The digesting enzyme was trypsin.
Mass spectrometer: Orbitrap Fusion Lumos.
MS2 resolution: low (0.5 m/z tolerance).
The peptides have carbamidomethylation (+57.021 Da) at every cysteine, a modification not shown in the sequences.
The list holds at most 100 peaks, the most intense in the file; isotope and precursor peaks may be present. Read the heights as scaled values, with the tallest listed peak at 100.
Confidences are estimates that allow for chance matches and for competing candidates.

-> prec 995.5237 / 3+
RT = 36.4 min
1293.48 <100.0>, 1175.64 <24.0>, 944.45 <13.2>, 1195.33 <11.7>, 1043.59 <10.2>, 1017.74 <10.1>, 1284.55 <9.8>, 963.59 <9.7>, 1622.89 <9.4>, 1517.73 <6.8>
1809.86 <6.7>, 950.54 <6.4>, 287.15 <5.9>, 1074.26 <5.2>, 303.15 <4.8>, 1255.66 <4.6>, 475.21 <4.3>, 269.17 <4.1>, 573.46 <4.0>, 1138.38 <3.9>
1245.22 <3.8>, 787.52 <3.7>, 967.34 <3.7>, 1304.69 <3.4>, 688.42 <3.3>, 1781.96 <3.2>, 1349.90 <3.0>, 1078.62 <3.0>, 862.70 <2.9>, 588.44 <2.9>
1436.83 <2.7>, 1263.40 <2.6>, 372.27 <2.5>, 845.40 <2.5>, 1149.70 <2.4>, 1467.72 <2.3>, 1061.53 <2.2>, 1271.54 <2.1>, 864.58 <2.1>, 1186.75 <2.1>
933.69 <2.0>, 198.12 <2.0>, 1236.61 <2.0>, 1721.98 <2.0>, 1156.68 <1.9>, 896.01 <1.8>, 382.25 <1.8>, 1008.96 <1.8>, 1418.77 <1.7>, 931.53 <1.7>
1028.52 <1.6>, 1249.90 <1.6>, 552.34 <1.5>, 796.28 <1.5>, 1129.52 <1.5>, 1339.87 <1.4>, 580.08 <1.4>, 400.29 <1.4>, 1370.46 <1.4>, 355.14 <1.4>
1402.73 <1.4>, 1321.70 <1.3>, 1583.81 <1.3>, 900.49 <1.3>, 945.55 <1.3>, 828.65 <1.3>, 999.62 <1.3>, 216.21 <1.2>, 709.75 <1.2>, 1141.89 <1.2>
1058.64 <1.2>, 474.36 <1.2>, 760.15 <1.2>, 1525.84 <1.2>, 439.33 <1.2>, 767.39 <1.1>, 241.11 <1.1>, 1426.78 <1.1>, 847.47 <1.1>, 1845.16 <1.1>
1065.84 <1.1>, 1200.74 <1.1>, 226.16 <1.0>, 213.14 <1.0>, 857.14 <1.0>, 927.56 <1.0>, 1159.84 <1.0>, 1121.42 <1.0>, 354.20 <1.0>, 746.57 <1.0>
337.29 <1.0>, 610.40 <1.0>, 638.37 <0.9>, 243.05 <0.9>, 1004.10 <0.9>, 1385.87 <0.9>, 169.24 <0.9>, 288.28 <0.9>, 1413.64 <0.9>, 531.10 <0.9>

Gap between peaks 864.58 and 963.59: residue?
The residue mass of valine (V) is 99.07, which matches the gap of 99.01.

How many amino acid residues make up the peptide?
The peptide is 30 residues long.

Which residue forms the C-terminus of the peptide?
Residue: arginine (R).

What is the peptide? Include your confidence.
GGTAIPVNQITAAAEVARDADVPVHLDGAR
Match probability: 0.99
Could also be: none in contention

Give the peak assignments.
y3 303.15 | y8 864.58 | y9 963.59 | y10 1078.62 | y11 1149.70 | y19++ 967.34 | y20++ 1017.74 | y21++ 1074.26 | y22++ 1138.38 | y23++ 1195.33 | y25++ 1293.48 | y25+++ 862.70 | y26++ 1349.90 | b4 287.15 | b4-H2O 269.17 | a5 372.27 | b26++ or y25-H2O++ 1284.55

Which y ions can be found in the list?
y3, y8, y9, y10, y11, y19, y20, y21, y22, y23, y25 and y26.

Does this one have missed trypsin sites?
The sequence shows 1: after R18.